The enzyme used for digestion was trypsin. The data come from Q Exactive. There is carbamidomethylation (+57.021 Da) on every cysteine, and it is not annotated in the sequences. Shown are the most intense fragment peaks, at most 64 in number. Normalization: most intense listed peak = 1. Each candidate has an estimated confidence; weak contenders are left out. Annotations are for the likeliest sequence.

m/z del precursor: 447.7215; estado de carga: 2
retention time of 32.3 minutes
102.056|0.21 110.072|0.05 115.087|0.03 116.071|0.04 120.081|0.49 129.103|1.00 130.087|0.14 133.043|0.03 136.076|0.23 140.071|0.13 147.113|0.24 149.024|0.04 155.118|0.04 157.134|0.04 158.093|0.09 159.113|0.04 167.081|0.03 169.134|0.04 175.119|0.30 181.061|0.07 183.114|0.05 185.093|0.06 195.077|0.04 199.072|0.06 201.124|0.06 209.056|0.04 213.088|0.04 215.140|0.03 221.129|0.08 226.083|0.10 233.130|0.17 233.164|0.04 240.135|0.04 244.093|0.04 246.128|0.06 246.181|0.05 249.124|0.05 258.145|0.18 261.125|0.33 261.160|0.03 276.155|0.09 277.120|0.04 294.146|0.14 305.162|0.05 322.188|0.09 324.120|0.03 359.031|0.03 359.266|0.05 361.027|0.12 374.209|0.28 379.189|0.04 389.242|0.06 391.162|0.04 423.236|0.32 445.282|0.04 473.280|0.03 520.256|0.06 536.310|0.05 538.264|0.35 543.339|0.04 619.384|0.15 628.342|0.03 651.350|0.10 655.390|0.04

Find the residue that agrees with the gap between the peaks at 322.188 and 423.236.
Subtraction gives 101.048, which matches the residue mass of threonine (T) (101.048).

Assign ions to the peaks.
175.119  y1
322.188  y2
423.236  y3
538.264  y4
651.350  y5
244.093  b2
158.093  y1-NH3
305.162  y2-NH3
520.256  y4-H2O
261.125  y4-NH3++
226.083  b2-H2O
102.056  a1
120.081  imm(F)

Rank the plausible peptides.
#1 ENIDTFR (0.98)

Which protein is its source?
Leucine--tRNA ligase (leuS, A0AA87NR26, Treponema medium), residues 105 to 111.

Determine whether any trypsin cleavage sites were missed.
None.

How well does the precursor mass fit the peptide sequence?
Using the theoretical m/z of 447.7194, one obtains an error of +4.6 ppm.